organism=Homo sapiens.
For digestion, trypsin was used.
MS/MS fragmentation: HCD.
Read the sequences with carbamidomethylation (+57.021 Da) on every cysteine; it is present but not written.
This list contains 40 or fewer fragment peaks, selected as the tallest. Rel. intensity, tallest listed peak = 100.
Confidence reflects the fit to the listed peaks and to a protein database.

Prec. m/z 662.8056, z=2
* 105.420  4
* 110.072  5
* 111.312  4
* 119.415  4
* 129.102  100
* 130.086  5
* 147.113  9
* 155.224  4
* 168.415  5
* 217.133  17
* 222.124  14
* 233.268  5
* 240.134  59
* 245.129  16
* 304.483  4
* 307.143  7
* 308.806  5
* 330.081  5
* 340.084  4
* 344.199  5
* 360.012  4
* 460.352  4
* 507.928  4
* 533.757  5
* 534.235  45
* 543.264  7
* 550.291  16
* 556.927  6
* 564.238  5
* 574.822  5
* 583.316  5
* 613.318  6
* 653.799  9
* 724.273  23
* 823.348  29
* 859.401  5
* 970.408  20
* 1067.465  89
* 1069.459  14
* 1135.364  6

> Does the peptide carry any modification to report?
No, there is none to report.

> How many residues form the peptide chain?
Number of residues: 10.

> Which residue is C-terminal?
Lysine, symbol K.

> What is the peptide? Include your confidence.
EKPFVCQECK
Estimated probability: 99%

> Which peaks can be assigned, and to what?
y1-H2O 129.102, y1-NH3 130.086, y1 147.113, int(PF-CO) 217.133, b2-H2O 240.134, int(PF) 245.129, y2 307.143, y8^2+ 534.235, y4 564.238, b5-H2O 583.316, p-H2O^2+ 653.799, y5 724.273, y6 823.348, y7 970.408, y8 1067.465

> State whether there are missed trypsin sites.
It has none.

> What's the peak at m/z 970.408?
The signal at m/z 970.408 corresponds to y7, namely the last 7 residues (FVCQECK), charge 1+.

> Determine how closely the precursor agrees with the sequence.
The calculated value is m/z 662.8048, and the resulting error is +1.1 ppm.

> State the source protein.
Zinc finger protein 337 (ZNF337, Q9Y3M9), residues 682 to 691.